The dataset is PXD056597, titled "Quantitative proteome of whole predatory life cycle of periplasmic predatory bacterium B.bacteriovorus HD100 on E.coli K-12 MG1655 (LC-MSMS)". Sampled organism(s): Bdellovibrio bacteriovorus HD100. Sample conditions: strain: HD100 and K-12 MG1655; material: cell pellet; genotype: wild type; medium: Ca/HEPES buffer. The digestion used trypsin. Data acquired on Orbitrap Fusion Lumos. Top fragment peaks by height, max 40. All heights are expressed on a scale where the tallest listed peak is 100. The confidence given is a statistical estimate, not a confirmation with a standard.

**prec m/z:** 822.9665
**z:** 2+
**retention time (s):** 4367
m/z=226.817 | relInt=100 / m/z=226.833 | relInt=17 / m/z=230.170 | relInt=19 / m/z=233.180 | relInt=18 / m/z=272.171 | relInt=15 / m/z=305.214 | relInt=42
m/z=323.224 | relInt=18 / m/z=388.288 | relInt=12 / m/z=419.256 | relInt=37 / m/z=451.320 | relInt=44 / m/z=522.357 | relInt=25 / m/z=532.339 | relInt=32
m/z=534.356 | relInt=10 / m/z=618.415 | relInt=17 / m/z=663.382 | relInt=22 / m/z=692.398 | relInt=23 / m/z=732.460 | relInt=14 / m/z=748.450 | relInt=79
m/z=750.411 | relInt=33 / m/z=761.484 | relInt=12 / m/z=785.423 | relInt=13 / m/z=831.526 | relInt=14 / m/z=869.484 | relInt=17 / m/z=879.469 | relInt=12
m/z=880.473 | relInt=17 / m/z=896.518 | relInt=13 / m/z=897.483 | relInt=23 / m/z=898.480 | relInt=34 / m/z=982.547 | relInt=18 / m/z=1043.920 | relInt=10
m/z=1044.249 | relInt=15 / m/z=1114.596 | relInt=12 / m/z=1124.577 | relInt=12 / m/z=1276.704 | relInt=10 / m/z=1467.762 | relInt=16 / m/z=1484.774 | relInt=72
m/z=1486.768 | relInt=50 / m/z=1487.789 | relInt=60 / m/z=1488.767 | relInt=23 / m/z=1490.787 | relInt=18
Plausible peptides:
1. [TMTpro]-NLMSFPEAK[TMTpro], probability 99%
Monoisotopic mass: 1643.9202 Da
Share of listed intensity explained: 37%
Cleavages seen: 7 of 8
From protein: Uncharacterized protein (Bd1357, Q6MNA3)
Location: 64-72
Taxon: Bdellovibrio bacteriovorus
Neutral mass: 1643.918 Da
Peak assignments: intact tag (305.214); b1 (419.256); y1 (451.320); y2 (522.357); b2 (532.339); b3 (663.382); y4 (748.450); b4 (750.411); a5 (869.484); b5-H2O (879.469); b5 (897.483); y6 (982.547)